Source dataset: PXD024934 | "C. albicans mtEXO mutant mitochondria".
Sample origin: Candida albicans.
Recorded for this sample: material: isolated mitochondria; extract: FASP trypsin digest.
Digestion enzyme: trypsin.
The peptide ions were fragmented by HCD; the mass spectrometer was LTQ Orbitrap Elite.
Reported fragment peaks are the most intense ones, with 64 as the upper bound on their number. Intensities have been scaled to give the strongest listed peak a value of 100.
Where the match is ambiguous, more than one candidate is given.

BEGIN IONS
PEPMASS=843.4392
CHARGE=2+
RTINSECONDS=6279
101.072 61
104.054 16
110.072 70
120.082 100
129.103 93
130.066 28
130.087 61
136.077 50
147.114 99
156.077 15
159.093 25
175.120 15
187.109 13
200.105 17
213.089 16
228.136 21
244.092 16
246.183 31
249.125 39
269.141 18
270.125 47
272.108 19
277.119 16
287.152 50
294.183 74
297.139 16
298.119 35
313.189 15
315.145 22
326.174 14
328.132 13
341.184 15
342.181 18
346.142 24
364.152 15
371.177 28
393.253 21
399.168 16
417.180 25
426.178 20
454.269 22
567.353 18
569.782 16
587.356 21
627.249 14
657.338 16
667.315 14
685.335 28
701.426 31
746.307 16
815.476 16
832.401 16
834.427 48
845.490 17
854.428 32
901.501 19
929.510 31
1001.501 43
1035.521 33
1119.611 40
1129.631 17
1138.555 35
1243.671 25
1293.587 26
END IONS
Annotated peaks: 147.114 -> y1, 246.183 -> y2, 587.356 -> y5, 815.476 -> y7, 929.510 -> y8, 1129.631 -> y10, 1243.671 -> y11, 315.145 -> b2, 129.103 -> y1-H2O, 130.087 -> y1-NH3, 297.139 -> b2-H2O, 298.119 -> b2-NH3, 426.178 -> b3-NH3, 627.249 -> b5-NH3, 101.072 -> a1, 287.152 -> a2, 834.427 -> precursor-H2O++, 342.181 -> int. INN, 159.093 -> Imm-W
Putative peptide: QWQNSLNDINNIVK
P(correct): 99%
Close rivals: n/a
Precursor mass error: +6.3 ppm
Intensity explained: 37%
Bonds covered: 8 of 13
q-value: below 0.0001
Species: Candida albicans
Neutral mass: 1684.864 Da
Order taken from the database: Q1-W2, S5-L6, D8-I9, N10-I12